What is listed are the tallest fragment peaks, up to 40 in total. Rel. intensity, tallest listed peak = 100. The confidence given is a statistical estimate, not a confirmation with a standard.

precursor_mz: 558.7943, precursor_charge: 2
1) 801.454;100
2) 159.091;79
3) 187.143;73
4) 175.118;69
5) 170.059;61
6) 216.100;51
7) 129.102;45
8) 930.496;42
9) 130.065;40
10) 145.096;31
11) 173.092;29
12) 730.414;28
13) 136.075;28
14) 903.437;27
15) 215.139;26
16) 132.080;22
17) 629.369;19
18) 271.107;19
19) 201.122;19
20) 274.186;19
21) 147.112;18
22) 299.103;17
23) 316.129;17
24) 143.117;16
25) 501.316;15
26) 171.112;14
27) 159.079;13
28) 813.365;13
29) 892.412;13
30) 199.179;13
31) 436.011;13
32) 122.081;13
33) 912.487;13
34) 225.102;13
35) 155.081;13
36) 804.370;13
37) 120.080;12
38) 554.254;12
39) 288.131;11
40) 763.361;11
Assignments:
- y1 +R, 175.118
- y2 +V, 274.186
- y4 +QV, 501.316
- y5 +Q, 629.369
- y6 +T, 730.414
- y7 +A, 801.454
- y8 +E, 930.496
- b2 +WE, 316.129
- y8-H2O, 912.487
- a2, 288.131
- imm(W), 159.091
Proposed sequence: WEATQQVVR (confident, 99%)
Mods: none; Elemental formula: C49H77N15O15; Calculated monoisotopic mass: 1115.5724 Da; Mass error: +1.5 ppm; Share of listed intensity explained: 37%; Backbone bonds with an ion: 7 of 8; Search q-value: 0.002; Taxon: Mus musculus; Measured neutral mass: 1115.574 Da

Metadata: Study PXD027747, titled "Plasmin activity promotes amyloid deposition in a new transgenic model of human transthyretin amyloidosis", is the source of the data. The analysed material came from Mus musculus. Digestion protease: trypsin. How were the spectra acquired? On Q Exactive, using HCD.